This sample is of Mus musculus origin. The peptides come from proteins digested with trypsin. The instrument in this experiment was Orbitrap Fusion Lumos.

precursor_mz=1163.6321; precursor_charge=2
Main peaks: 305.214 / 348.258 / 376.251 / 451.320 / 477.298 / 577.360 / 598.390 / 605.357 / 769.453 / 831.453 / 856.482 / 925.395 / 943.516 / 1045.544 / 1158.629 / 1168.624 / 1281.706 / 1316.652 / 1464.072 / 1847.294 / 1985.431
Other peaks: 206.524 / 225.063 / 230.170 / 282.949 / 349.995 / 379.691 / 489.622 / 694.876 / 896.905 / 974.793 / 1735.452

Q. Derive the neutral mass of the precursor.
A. It is 2325.250 Da, since (m/z − 1.00728) × 2 gives that value.

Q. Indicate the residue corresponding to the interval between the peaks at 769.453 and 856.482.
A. Difference 87.029, in line with serine (S) (residue mass 87.032).

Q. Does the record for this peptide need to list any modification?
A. Yes. What should be reported: a TMTpro tag on the N-terminus and a TMTpro tag on K16.

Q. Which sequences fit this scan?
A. (+304.21)-ATQPEVDLPQSSGNFK(+304.21) (confidence 99%)

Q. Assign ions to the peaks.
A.
451.320	y1
598.390	y2
769.453	y4
856.482	y5
943.516	y6
1168.624	y8
1281.706	y9
376.251	b1
477.298	b2
605.357	b3
831.453	b5
1045.544	b7
1158.629	b8
348.258	a1
577.360	a3
305.214	cleaved tag